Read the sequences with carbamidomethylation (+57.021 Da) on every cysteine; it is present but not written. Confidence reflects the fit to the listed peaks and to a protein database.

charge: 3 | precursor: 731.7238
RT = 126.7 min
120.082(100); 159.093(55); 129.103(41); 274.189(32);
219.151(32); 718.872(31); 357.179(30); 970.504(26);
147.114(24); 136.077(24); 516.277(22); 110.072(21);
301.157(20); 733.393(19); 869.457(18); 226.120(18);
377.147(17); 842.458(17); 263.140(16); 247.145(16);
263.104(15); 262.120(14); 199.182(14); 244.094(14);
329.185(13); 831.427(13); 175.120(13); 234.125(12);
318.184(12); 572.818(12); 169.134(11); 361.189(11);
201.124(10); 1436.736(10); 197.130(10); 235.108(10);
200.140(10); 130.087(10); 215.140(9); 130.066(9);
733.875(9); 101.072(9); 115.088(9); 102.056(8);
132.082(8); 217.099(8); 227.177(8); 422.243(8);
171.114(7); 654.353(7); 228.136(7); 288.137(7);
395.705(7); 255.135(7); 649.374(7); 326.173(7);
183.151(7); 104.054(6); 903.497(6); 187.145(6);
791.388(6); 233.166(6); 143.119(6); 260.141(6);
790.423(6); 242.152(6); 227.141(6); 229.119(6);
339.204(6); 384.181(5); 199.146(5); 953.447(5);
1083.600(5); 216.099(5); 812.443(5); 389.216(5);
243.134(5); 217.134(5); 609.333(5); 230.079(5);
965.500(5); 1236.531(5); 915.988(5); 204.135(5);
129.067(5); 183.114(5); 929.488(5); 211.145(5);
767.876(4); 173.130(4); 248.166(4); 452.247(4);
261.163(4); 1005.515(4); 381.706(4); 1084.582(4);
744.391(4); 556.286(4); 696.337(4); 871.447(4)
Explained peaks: {"318.184": "y2", "556.286": "b5", "395.705": "b7^2+", "903.497": "b8", "452.247": "b8^2+", "516.277": "b9^2+", "572.818": "b10^2+", "654.353": "b11^2+", "1436.736": "b12", "718.872": "b12^2+", "831.427": "b14^2+", "869.457": "y7-NH3", "929.488": "b16-H2O^2+", "339.204": "int PQL", "101.072": "immonium Q", "102.056": "immonium E", "110.072": "immonium H", "136.077": "immonium Y", "159.093": "immonium W"}
Peptide: NRPTSPHLQIYEPQLTWI (99%)
Chemical formula: C101H153N27O28; Calculated monoisotopic mass: 2192.1378 Da; Precursor error: +5.3 ppm; Matched intensity: 24%; Bonds covered: 9 of 17; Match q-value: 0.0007; Protein: Uncharacterized protein (CAALFM_C201690WA, Q5ALU6); Position in protein: 52-69; Precursor neutral mass: 2192.150 Da; Specificity: one end was not made by the enzyme

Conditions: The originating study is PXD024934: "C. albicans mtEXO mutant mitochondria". The sample comes from Candida albicans. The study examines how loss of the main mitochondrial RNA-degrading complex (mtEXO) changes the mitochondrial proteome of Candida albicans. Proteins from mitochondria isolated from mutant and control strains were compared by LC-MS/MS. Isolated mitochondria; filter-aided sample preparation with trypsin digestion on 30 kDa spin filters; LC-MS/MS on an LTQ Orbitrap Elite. Recorded for this sample: material: isolated mitochondria; extract: FASP trypsin digest. Proteins were proteolysed with trypsin. Spectra from LTQ Orbitrap Elite, fragmentation method HCD.